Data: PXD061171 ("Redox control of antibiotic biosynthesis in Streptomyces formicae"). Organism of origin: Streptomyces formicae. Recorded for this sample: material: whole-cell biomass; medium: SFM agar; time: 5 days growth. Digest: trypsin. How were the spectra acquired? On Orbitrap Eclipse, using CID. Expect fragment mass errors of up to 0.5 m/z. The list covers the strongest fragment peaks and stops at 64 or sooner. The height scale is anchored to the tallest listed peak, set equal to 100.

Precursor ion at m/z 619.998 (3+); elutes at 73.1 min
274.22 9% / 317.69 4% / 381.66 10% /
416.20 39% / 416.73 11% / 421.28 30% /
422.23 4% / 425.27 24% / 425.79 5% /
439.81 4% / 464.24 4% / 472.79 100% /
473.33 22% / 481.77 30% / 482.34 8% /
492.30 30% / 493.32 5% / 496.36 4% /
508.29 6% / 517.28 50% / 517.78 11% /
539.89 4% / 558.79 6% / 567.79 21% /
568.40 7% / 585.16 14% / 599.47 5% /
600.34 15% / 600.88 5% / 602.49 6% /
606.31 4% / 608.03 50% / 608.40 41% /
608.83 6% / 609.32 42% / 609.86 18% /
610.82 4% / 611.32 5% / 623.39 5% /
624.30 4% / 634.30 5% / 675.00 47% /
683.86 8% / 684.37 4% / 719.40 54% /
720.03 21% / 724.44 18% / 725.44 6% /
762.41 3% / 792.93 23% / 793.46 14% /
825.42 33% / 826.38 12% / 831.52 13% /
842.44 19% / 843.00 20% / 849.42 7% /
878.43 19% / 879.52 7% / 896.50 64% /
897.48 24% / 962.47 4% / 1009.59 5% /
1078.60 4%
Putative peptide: [TMTpro]-GSGQQSIATTMAFVR
ID confidence: 99%
Not ruled out: none close
Calculated mass: 1856.9739 Da
Bonds covered: 11 of 14
Order not shown by the fragments: G1-Q4
Fragment assignments:
  472.79 b7-H2O²⁺
  896.50 y8
  719.40 b12²⁺
  517.28 b8²⁺
  675.00 b11-H2O²⁺
  609.32 b10-H2O²⁺
  825.42 y7
  421.28 y3
  481.77 b7²⁺
  492.30 y4
  425.27 b6²⁺
  897.48 y8+i
  792.93 b13²⁺
  567.79 b9²⁺
  842.44 b14²⁺
  878.43 y8-H2O
  724.44 y6
  831.52 b6-H2O
  826.38 y7+i
  274.22 y2
  683.86 b11²⁺
  849.42 b6
  879.52 y8-H2O+i
  508.29 b8-H2O²⁺
  558.79 b9-H2O²⁺
  725.44 y6+i
  493.32 y4+i
  1009.59 y9
  634.30 b4
  623.39 y5
  422.23 y3+i
  962.47 b7
  1078.60 y10-H2O
  762.41 b5